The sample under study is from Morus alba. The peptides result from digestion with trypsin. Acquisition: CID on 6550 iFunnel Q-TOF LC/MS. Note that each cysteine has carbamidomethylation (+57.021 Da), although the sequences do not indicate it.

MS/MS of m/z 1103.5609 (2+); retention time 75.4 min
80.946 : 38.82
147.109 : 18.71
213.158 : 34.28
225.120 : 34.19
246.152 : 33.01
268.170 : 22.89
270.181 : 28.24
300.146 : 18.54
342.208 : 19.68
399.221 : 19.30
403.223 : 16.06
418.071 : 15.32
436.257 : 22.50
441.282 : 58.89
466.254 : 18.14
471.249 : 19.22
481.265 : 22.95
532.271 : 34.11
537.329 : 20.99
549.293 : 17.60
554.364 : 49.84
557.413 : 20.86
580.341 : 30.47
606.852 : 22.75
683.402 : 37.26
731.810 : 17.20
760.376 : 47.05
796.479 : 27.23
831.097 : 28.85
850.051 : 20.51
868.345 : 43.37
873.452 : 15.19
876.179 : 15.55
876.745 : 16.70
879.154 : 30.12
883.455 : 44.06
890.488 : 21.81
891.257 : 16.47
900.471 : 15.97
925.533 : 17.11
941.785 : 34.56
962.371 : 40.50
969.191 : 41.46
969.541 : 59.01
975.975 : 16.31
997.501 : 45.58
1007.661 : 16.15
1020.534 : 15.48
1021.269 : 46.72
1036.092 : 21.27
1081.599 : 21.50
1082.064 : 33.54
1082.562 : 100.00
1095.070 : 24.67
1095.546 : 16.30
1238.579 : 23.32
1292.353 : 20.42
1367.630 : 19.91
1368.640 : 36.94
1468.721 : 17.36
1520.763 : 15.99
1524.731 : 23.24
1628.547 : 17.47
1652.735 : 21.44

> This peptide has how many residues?
Number of residues: 19.

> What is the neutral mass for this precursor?
2205.107 Da, from (m/z − 1.00728) × 2.

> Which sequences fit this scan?
* VLGK[Carbamyl]LEGVESYDIDIEQQK, probability 90%

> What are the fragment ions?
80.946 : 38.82 [none]
147.109 : 18.71 [y1]
213.158 : 34.28 [b2]
225.120 : 34.19 [none]
246.152 : 33.01 [none]
268.170 : 22.89 [none]
270.181 : 28.24 [b3]
300.146 : 18.54 [none]
342.208 : 19.68 [LGK[Carbamyl] internal]
399.221 : 19.30 [LEGV internal]
403.223 : 16.06 [y3]
418.071 : 15.32 [none]
436.257 : 22.50 [none]
441.282 : 58.89 [b4]
466.254 : 18.14 [none]
471.249 : 19.22 [GK[Carbamyl]LE internal]
481.265 : 22.95 [none]
532.271 : 34.11 [y4]
537.329 : 20.99 [b5-NH3]
549.293 : 17.60 [none]
554.364 : 49.84 [b5]
557.413 : 20.86 [none]
580.341 : 30.47 [none]
606.852 : 22.75 [none]
683.402 : 37.26 [b6]
731.810 : 17.20 [none]
760.376 : 47.05 [y6]
796.479 : 27.23 [none]
831.097 : 28.85 [none]
850.051 : 20.51 [none]
868.345 : 43.37 [none]
873.452 : 15.19 [y7]
876.179 : 15.55 [none]
876.745 : 16.70 [none]
879.154 : 30.12 [none]
883.455 : 44.06 [none]
890.488 : 21.81 [none]
891.257 : 16.47 [none]
900.471 : 15.97 [none]
925.533 : 17.11 [none]
941.785 : 34.56 [none]
962.371 : 40.50 [none]
969.191 : 41.46 [none]
969.541 : 59.01 [none]
975.975 : 16.31 [none]
997.501 : 45.58 [y17^2+]
1007.661 : 16.15 [none]
1020.534 : 15.48 [none]
1021.269 : 46.72 [none]
1036.092 : 21.27 [none]
1081.599 : 21.50 [none]
1082.064 : 33.54 [none]
1082.562 : 100.00 [none]
1095.070 : 24.67 [p-NH3^2+]
1095.546 : 16.30 [none]
1238.579 : 23.32 [y10]
1292.353 : 20.42 [none]
1367.630 : 19.91 [y11]
1368.640 : 36.94 [none]
1468.721 : 17.36 [none]
1520.763 : 15.99 [none]
1524.731 : 23.24 [none]
1628.547 : 17.47 [none]
1652.735 : 21.44 [y14]